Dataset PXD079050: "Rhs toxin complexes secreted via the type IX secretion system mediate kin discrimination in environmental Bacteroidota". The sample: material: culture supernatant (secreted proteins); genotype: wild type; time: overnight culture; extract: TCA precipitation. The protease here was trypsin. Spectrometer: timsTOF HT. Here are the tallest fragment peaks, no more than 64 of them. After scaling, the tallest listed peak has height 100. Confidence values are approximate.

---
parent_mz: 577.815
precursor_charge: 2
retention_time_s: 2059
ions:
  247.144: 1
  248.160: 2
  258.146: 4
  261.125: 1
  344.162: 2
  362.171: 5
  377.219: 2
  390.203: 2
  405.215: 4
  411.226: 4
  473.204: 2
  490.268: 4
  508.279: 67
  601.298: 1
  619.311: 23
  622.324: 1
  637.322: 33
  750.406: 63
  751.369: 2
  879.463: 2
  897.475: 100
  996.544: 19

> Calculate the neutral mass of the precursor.
The neutral mass is 1153.615 Da, from (m/z − 1.00728) × 2.

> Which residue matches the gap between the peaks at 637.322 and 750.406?
Gap 113.084: leucine or isoleucine (L/I), residue mass 113.084.

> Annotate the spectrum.
247.144 int VF
248.160 y2
258.146 b3
261.125 int PY
344.162 int PYT-H2O
362.171 int PYT
377.219 a4
390.203 int FIE
405.215 b4
411.226 y3
490.268 y4-H2O
508.279 y4
619.311 y5-H2O
637.322 y5
750.406 y6
879.463 y7-H2O
897.475 y7
996.544 y8

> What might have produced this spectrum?
SAVFIEPYTK - 99%

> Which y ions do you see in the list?
y2, y3, y4, y5, y6, y7 and y8.

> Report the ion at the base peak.
The signal at m/z 897.475 is annotated y7: the last 7 residues (FIEPYTK), charge 1+.

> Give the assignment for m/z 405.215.
What appears at m/z 405.215 is b4, namely the first 4 residues (SAVF), charge 1+.